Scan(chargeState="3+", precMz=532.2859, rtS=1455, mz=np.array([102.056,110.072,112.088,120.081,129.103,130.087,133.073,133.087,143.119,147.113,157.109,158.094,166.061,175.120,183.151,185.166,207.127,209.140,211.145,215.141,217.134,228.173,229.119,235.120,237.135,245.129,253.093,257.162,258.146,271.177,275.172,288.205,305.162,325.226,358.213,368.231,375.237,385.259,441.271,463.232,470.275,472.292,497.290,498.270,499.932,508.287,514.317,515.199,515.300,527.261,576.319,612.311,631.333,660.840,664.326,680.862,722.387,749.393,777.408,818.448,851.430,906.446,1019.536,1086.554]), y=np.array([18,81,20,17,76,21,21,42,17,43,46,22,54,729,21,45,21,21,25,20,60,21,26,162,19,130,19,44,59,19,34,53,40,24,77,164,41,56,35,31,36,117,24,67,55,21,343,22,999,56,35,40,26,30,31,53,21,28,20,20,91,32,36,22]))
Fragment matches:
ion	m/z
y1 +K	147.113
y2 +Q	275.172
y4 +HD	527.261
y5 +H	664.326
y6 +L	777.408
y7 +E	906.446
y8 +I	1019.536
y10²⁺ +EI	631.333
y11²⁺ +V	680.862
y12²⁺ +H	749.393
y12³⁺	499.932
b2 +PH	235.120
b4 +VE	463.232
b5 +I	576.319
b7 +IE	818.448
b11²⁺	660.840
y1-H2O	129.103
y1-NH3	130.087
y2-H2O	257.162
y2-NH3	258.146
a2	207.127
imm. E	102.056
imm. H	110.072
Call: PHVEIIELHHDQK - confident
Mods: none; Precursor mass error: +6.0 ppm; Intensity explained: 22%; Cleavages seen: 11 of 12; Termini: one end was not made by the enzyme

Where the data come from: The sample was sourced from Desulfofundulus sp. TPOSR. The peptides come from proteins digested with trypsin. Instrument = Orbitrap Exploris 480; fragmentation = HCD.